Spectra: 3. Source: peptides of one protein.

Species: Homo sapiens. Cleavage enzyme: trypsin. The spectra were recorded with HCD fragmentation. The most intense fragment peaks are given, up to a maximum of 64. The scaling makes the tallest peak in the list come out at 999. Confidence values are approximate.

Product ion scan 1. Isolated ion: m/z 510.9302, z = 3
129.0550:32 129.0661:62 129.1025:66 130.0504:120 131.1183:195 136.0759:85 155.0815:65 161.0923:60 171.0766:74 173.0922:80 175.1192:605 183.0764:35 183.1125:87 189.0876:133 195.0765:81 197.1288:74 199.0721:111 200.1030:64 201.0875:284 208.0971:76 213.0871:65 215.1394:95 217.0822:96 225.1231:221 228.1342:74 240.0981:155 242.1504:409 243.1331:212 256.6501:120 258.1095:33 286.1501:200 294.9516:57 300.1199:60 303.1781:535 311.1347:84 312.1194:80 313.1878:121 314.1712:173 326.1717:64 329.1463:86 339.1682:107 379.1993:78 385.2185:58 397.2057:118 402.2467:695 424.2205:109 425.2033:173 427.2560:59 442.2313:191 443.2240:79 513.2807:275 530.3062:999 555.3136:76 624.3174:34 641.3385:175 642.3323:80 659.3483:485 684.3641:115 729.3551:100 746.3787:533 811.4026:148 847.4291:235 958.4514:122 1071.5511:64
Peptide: LQAELETSEQVQR
Posterior probability: 99%
Ions assigned:
y1 175.12
y2 303.18
y3 402.25
y4 530.31
y5 659.35
y6 746.38
y7 847.43
y7 2+ 424.22
b2 242.15
b3 313.19
b4 442.23
b5 555.31
b6 684.36
y2-NH3 286.15
y3-NH3 385.22
y4-NH3 513.28
y5-H2O 641.34
y6-NH3 729.36
y9-H2O 1071.55
b2-NH3 225.12
b4-NH3 425.20
internal TS-CO 161.09
internal TS-H2O 171.08
internal AE-CO 173.09
internal AE-H2O 183.08
internal TS 189.09
internal SE-H2O 199.07
internal QA 200.10
internal AE 201.09
internal EL-CO 215.14
internal SE 217.08
internal QV 228.13
internal EQ-H2O 240.10
internal EL 243.13
internal EQ 258.11
internal QAE-H2O 311.13
internal AEL 314.17
internal QAE 329.15

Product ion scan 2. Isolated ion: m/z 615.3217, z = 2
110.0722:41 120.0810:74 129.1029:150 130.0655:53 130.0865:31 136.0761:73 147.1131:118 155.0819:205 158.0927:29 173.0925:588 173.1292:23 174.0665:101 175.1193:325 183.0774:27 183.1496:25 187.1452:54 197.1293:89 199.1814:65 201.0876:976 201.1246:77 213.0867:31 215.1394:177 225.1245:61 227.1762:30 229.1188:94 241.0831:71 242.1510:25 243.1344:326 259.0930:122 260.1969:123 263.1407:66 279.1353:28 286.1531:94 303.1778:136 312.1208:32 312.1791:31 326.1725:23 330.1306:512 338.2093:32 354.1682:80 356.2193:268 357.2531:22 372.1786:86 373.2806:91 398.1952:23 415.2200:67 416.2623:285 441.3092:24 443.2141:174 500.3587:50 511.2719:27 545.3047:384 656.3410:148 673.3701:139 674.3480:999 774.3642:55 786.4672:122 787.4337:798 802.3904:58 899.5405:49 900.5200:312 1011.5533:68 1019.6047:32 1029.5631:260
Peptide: AEELIQ[Deamidated]EIQR
Posterior probability: 99%
Ions assigned:
y1 175.12
y2 303.18
y3 416.26
y4 545.30
y5 674.35
y6 787.43
y7 900.52
y8 1029.56
b2 201.09
b3 330.13
b4 443.21
y1-NH3 158.09
y2-NH3 286.15
y5-H2O 656.34
y8-H2O 1011.55
b2-H2O 183.08
b3-H2O 312.12
a2 173.09
a4 415.22
internal LI-CO 199.18
internal EL-CO 215.14
internal EL-H2O 225.12
internal LI 227.18
internal EE-H2O 241.08
internal IQ 242.15
internal EL 243.13
internal EE 259.09
internal ELI-H2O 338.21
internal EEL-H2O 354.17
internal ELI 356.22
internal EEL 372.18

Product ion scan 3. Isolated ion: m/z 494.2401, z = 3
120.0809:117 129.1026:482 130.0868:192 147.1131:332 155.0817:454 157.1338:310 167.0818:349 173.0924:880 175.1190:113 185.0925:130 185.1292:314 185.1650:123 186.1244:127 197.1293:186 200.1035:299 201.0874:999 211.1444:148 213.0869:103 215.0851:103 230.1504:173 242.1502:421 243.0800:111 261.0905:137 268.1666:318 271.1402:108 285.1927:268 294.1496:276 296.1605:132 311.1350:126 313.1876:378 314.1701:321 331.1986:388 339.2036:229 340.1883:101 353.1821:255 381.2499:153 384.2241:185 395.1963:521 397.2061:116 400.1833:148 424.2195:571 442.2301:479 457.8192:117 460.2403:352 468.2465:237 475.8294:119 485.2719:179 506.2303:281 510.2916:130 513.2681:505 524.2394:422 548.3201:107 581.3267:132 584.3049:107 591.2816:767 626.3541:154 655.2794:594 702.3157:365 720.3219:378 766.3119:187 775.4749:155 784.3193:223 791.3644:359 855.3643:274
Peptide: AELAGALAEMETM[Oxidation]K
Posterior probability: 99%
Ions assigned:
y1 147.11
y2 294.15
y3 395.20
y4 524.24
y5 655.28
y6 784.32
y7 855.36
b2 201.09
b3 314.17
b5 442.23
b6 513.27
b7 626.35
y1-H2O 129.10
y1-NH3 130.09
y2-CH4SO 230.15
y3-CH4SO 331.20
y4-CH4SO 460.24
y4-H2O 506.23
y5-CH4SO 591.28
y6-CH4SO 720.32
y6-H2O 766.31
y7-CH4SO 791.36
b3-H2O 296.16
b5-H2O 424.22
a2 173.09
a6 485.27
internal LA-CO 157.13
internal LA 185.13
internal AGA 200.10
internal LAG 242.15
internal EM-H2O 243.08
internal EM 261.09
internal LAGA 313.19

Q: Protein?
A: Rab GTPase-binding effector protein 2 (RABEP2, Q9H5N1).

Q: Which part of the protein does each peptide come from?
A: AELAGALAEMETMK (45-58), AEELIQEIQR (173-182), LQAELETSEQVQR (514-526).

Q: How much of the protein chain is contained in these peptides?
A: They account for 37 of the protein's 569 residues (7%).